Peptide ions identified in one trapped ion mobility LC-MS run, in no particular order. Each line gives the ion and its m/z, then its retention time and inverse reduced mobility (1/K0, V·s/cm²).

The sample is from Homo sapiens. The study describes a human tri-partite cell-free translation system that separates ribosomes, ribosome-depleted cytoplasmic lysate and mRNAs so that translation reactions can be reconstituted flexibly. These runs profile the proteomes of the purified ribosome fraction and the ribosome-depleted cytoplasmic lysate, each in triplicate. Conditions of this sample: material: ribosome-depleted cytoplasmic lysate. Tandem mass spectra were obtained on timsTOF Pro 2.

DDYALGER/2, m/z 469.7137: 28.3 min, 1/K0 0.805
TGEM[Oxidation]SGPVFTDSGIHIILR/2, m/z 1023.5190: 81.9 min, 1/K0 1.177
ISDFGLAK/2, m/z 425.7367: 43.0 min, 1/K0 0.757
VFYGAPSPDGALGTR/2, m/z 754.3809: 61.6 min, 1/K0 1.020
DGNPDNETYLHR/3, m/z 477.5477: 24.1 min, 1/K0 0.729
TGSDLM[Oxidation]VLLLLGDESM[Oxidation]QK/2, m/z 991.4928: 102.9 min, 1/K0 1.153
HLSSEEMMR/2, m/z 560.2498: 19.6 min, 1/K0 0.866
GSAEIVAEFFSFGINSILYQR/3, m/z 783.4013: 105.9 min, 1/K0 0.973
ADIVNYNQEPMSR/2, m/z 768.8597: 45.8 min, 1/K0 0.994
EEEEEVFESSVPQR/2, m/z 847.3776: 51.8 min, 1/K0 1.027
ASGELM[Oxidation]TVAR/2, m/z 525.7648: 23.4 min, 1/K0 0.829
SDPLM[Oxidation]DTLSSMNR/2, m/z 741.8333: 64.7 min, 1/K0 0.989
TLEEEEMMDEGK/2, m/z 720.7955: 41.5 min, 1/K0 0.955
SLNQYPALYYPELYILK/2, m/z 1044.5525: 104.4 min, 1/K0 1.282
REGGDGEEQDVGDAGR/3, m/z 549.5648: 11.3 min, 1/K0 0.765
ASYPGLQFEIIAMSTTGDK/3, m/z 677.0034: 101.6 min, 1/K0 0.905
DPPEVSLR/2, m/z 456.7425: 41.0 min, 1/K0 0.811
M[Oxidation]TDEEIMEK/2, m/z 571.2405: 23.6 min, 1/K0 0.863
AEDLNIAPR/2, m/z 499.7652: 38.9 min, 1/K0 0.830
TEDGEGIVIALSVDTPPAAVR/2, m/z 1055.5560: 94.4 min, 1/K0 1.190
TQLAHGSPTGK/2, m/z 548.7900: 9.7 min, 1/K0 0.880
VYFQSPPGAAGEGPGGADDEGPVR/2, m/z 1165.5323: 60.7 min, 1/K0 1.202
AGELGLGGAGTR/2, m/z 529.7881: 34.5 min, 1/K0 0.859
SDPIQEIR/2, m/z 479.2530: 38.3 min, 1/K0 0.816
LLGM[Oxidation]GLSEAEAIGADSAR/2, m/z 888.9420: 71.4 min, 1/K0 1.083
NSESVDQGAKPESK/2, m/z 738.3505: 9.3 min, 1/K0 0.946
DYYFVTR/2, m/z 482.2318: 54.1 min, 1/K0 0.819
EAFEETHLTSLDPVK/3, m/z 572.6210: 64.4 min, 1/K0 0.876
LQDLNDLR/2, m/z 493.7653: 41.9 min, 1/K0 0.851
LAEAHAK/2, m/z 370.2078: 7.1 min, 1/K0 0.739